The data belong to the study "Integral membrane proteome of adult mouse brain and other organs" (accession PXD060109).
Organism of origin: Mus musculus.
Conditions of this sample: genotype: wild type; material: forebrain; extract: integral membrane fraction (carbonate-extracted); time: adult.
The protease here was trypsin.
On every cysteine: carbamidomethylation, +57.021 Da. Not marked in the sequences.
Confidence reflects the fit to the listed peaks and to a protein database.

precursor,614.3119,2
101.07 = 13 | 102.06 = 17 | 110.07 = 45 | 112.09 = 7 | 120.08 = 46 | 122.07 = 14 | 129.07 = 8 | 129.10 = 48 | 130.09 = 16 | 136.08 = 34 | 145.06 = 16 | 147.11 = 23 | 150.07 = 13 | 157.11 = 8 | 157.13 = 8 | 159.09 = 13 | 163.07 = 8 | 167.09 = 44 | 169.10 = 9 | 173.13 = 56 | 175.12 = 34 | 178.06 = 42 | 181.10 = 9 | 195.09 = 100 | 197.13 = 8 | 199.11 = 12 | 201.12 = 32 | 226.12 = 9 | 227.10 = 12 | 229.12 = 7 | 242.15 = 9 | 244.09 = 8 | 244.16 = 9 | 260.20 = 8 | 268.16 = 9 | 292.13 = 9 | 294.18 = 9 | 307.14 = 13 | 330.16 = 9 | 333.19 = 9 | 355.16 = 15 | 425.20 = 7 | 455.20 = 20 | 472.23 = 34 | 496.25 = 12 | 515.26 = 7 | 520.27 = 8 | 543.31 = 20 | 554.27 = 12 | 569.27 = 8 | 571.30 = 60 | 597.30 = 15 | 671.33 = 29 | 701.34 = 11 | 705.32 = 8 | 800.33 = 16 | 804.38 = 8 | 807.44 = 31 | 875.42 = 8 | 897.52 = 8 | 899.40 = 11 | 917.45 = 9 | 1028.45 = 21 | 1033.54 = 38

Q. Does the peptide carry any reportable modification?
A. Modifications to report: none.

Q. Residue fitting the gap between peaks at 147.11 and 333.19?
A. Taking the difference yields 186.08, in agreement with tryptophan (W), residue mass 186.08.

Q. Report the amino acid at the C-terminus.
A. That is lysine (K).

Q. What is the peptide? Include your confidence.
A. GHPEPTIYWK (prob. 98%)

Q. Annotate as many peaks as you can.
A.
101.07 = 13 ? | 102.06 = 17 imm E | 110.07 = 45 imm H | 112.09 = 7 ? | 120.08 = 46 ? | 122.07 = 14 ? | 129.07 = 8 ? | 129.10 = 48 y1-H2O+ | 130.09 = 16 y1-NH3+ | 136.08 = 34 imm Y | 145.06 = 16 ? | 147.11 = 23 y1+ | 150.07 = 13 ? | 157.11 = 8 ? | 157.13 = 8 ? | 159.09 = 13 imm W | 163.07 = 8 ? | 167.09 = 44 a2+ | 169.10 = 9 ? | 173.13 = 56 ? | 175.12 = 34 ? | 178.06 = 42 ? | 181.10 = 9 ? | 195.09 = 100 b2+ | 197.13 = 8 ? | 199.11 = 12 ? | 201.12 = 32 ? | 226.12 = 9 ? | 227.10 = 12 ? | 229.12 = 7 ? | 242.15 = 9 ? | 244.09 = 8 ? | 244.16 = 9 ? | 260.20 = 8 ? | 268.16 = 9 ? | 292.13 = 9 ? | 294.18 = 9 ? | 307.14 = 13 ? | 330.16 = 9 ? | 333.19 = 9 y2+ | 355.16 = 15 ? | 425.20 = 7 PEPT internal | 455.20 = 20 ? | 472.23 = 34 ? | 496.25 = 12 y3+ | 515.26 = 7 ? | 520.27 = 8 ? | 543.31 = 20 ? | 554.27 = 12 ? | 569.27 = 8 ? | 571.30 = 60 ? | 597.30 = 15 ? | 671.33 = 29 ? | 701.34 = 11 PEPTIY internal | 705.32 = 8 ? | 800.33 = 16 ? | 804.38 = 8 ? | 807.44 = 31 y6+ | 875.42 = 8 ? | 897.52 = 8 ? | 899.40 = 11 ? | 917.45 = 9 ? | 1028.45 = 21 ? | 1033.54 = 38 y8+

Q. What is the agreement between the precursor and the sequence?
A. The error is +0.7 ppm, given a calculated m/z of 614.3115.

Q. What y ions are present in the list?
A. y1, y2, y3, y6 and y8.

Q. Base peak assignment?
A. The peak at m/z 195.09 is assigned to b2+, which represents the first 2 residues (GH), charge 1+.

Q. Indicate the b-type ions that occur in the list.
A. b2.